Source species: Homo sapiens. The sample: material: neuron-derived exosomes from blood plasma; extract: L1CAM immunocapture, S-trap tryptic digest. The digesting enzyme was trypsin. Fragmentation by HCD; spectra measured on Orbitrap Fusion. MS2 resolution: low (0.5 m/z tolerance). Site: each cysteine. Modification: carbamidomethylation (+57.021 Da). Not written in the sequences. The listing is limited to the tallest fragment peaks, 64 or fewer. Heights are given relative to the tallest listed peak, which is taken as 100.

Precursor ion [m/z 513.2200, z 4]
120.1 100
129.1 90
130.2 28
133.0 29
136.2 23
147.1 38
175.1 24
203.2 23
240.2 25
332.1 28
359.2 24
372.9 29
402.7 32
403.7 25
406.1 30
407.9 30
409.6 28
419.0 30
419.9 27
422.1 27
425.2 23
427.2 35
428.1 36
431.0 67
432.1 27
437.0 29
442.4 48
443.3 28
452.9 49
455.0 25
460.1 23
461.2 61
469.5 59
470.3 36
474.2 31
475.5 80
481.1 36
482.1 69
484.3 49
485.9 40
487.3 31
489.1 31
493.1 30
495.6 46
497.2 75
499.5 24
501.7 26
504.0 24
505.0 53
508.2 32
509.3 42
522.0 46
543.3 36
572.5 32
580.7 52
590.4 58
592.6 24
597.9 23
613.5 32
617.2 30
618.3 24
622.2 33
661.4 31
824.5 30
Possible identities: none found
Measured neutral mass: 2048.851 Da